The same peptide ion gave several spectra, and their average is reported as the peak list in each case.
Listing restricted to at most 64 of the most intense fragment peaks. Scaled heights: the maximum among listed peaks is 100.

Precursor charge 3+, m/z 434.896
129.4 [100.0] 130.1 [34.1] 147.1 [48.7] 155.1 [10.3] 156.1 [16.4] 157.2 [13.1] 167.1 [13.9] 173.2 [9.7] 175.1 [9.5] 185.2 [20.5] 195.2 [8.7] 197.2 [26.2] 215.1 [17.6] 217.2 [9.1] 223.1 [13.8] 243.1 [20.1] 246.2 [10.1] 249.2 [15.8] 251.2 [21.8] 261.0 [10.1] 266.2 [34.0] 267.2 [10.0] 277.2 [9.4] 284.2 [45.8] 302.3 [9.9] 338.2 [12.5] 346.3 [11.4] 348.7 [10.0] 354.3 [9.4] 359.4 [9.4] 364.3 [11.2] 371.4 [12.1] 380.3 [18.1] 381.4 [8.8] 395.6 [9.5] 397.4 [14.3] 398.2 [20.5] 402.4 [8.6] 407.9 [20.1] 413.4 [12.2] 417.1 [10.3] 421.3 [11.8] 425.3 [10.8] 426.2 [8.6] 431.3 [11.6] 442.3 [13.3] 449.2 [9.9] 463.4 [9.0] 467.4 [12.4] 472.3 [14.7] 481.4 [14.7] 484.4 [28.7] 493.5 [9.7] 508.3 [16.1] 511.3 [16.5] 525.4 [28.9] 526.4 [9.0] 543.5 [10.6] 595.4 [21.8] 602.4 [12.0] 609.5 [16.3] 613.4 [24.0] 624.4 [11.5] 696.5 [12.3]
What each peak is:
147.1 y1+ +K
284.2 y2+ +H
397.4 y3+ +L
484.4 y4+ +S
613.4 y5+ +E
431.3 y7++ +TM[Oxidation]
442.3 b4+
543.5 b5+ +T
130.1 y1-NH3+
266.2 y2-H2O+
354.3 b3-NH3+
425.3 b4-NH3+
Candidate sequences:
- KIEATM[Oxidation]ESLHK (prob. 99%)
Modifications: oxidation on M6; Bonds covered: 7 of 10; Residues the ladder does not order: K1-A4

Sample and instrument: The sample originates from Zea mays. Peptide fragmentation: HCD. MS2 resolution: low (0.5 m/z tolerance).